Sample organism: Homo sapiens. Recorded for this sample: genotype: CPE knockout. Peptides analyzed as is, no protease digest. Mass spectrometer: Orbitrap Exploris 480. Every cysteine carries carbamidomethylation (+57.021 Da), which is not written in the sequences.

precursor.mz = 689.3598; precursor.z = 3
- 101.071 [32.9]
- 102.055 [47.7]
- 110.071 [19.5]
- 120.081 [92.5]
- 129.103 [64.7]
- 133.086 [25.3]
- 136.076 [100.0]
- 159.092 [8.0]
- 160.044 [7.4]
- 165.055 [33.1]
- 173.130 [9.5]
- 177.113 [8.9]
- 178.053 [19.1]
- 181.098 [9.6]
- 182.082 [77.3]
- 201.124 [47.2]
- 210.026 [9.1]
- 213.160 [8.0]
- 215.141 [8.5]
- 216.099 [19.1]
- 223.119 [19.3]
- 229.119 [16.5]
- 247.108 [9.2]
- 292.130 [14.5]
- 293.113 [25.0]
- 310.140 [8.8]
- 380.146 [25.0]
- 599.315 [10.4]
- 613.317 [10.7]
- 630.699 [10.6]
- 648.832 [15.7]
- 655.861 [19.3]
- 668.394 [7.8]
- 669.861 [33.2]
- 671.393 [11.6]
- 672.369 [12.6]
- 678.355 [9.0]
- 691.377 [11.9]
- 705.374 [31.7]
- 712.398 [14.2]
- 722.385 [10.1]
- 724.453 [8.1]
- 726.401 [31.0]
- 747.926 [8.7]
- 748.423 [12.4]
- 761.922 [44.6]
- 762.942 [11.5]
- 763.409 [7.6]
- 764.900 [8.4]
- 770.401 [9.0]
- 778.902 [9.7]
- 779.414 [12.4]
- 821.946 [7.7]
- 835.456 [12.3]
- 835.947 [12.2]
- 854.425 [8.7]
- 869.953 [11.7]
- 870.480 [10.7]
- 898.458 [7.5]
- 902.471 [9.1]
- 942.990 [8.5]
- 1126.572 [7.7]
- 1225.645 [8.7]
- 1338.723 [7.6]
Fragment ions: y1 +Y at 182.082, y2 +Q at 310.140, b2 +DL at 229.119, b10 at 1126.572, b11 +V at 1225.645, b11 2+ at 613.317, b12 +L at 1338.723, b12 2+ at 669.861, b13 2+ +I at 726.401, b14 2+ +A at 761.922, b15 2+ +F at 835.456, b17 2+ +SQ at 942.990, y2-H2O at 292.130, y2-NH3 at 293.113, y3-NH3 at 380.146, b16-H2O 2+ at 869.953, a2 at 201.124, int(LV) at 213.160, int(SQ) at 216.099, immonium Q at 101.071, immonium E at 102.055, immonium H at 110.071, immonium F at 120.081, immonium Y at 136.076
Assignment: DLGEEHFKGLVLIAFSQY
Posterior probability: 0.99
Runners-up: n/a
Modified residues: none; Molecular formula: C97H144N22O28; Calculated mass: 2065.0520 Da; Precursor error: +2.7 ppm; Protein match: Albumin (ALB, P02769); Species: Bos taurus; Measured neutral mass: 2065.058 Da